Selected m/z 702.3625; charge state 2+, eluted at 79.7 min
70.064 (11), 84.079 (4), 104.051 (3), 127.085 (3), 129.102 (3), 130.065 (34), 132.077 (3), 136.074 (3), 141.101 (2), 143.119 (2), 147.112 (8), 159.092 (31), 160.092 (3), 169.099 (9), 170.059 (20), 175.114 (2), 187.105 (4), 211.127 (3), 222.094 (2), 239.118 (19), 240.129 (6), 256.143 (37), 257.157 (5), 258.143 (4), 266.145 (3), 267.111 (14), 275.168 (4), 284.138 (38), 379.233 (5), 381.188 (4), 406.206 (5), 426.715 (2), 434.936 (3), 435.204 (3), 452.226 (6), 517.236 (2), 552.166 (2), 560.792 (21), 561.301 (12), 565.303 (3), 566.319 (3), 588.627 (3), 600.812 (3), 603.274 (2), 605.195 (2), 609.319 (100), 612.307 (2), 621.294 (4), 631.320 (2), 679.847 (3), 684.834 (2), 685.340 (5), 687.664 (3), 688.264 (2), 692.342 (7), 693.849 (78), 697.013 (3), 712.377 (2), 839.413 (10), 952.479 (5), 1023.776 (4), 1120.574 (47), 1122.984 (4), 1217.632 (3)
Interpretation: WPPALFASQMQK (confident, 99%)
Modified residues: none; Chemical formula: C66H98N16O16S; Error: +2.6 ppm; Share of listed intensity explained: 70%; Protein's organism: Haloferax mediterranei; Residues whose order the peaks leave open: S8-Q9
Ion assignments:
ion	m/z
y1+	147.112
y2+	275.168
y3+	406.206
y5+	621.294
y6+	692.342
y7+	839.413
y8+	952.479
y10+	1120.574
y10++	560.792
y11+	1217.632
y11++	609.319
b2+	284.138
b3+	381.188
b4+	452.226
b5+	565.303
b6+	712.377
y1-H2O+	129.102
y2-H2O+	257.157
y2-NH3+	258.143
y4-NH3+	517.236
y11-NH3++	600.812
a2+	256.143
precursor-NH3++	693.849
int(PPAL)	379.233
imm. P	70.064
imm. K-NH3	84.079
imm. M	104.051
imm. W	159.092

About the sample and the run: Taxon: Haloferax mediterranei ATCC 33500. Sample conditions: strain: R-4 (ATCC 33500); material: membrane fraction (detergent micelles); genotype: wild type; treatment: anaerobic with 50 mM nitrate (denitrifying); time: 6 days anaerobic incubation; medium: 20% salt water with 0.5% yeast extract; extract: Triton X-100 solubilised membrane proteins; method: reversed-phase peptide LC, positive ESI QTOF, Auto MS/MS. Proteins were digested with trypsin. Peptide fragmentation: CID.